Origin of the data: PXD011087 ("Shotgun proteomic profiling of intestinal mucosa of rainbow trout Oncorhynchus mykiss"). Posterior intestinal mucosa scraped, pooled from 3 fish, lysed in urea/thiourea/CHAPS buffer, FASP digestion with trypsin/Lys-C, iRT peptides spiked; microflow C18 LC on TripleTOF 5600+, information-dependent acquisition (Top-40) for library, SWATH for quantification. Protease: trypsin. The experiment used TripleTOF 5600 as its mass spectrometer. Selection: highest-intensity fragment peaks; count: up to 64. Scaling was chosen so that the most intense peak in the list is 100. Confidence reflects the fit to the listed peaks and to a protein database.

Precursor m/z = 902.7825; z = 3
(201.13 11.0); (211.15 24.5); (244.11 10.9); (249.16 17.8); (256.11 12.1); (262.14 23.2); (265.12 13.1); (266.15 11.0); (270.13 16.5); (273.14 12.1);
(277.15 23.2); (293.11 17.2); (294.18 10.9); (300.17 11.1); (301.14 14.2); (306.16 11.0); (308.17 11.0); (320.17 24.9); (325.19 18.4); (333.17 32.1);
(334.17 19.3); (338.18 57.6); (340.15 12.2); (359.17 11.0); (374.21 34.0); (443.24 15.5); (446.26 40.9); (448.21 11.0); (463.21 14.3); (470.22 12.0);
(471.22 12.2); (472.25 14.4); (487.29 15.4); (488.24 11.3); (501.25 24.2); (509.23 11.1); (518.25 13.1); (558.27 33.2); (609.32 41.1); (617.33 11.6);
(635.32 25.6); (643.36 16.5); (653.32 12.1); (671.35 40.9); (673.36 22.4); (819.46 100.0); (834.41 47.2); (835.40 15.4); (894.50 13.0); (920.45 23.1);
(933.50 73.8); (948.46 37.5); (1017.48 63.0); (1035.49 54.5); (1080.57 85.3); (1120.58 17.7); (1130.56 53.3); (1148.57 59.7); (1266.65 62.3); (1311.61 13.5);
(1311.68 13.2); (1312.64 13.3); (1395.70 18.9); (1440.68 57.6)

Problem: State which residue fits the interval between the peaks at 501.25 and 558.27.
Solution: Subtraction gives 57.02, which matches the residue mass of glycine (G) (57.02).

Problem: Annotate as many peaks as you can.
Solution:
201.13  b2
211.15  int PL
262.14  y2
277.15  int LY
293.11  int YE
320.17  b3-18
325.19  int NPL
333.17  y3
338.18  b3
359.17  int FNP
374.21  int PLY
446.26  y4
487.29  int PLYL
501.25  b4
518.25  b9^2
558.27  b5
609.32  y5
643.36  a6
671.35  b6
673.36  int PLYLAD
819.46  y7
834.41  b7
933.50  y8
948.46  b8
1017.48  b9-18
1035.49  b9
1080.57  y9
1120.58  a10
1130.56  b10-18
1148.57  b10
1266.65  y10
1395.70  y11
1440.68  b12

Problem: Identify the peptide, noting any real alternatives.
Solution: SLHYGLYNSLYEWFNPLYLADK (prob. 99%)

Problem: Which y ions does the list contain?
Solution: y2, y3, y4, y5, y7, y8, y9, y10 and y11.

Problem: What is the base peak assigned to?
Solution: The ion y7 gives the peak at m/z 819.46; it corresponds to the last 7 residues (PLYLADK), charge 1+.